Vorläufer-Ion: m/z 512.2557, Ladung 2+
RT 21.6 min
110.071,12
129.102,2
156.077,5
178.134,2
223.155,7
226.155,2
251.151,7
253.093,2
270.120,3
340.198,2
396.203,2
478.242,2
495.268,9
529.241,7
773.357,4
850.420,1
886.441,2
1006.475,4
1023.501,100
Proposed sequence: HLYDPKNH
Confidence in the match: 0.99
Chemical formula: C46H66N14O13 | Monoisotopic mass: 1022.4934 Da | Precursor mass error: +3.4 ppm | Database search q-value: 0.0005 | Protein match: Calponin-2 (CNN2, Q99439) | Location: 189-196 | Species: Homo sapiens | Observed mass: 1022.497 Da | Residues whose order the peaks leave open: Y3-D4, P5-K6
Fragment ions:
imm(H): 110.071
y1: 156.077
a2: 223.155
b2: 251.151
y2-NH3: 253.093
y2: 270.120
int. PKN: 340.198
b3-H2O: 396.203
y4-NH3: 478.242
y4: 495.268
b4: 529.241
y6: 773.357
b7-H2O: 850.420
y7: 886.441
precursor: 1023.501

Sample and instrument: Species sampled: Homo sapiens. The sample: run type: fraction series; strain: SK-N-MC expressing HLA-A*02:01; material: cells; health: Ewing sarcoma; treatment: untreated; extract: HLA class I peptides (bb7.2 immunoprecipitation); fraction: 9. The samples were not digested with a protease. Measurements were performed with Orbitrap Fusion as the instrument.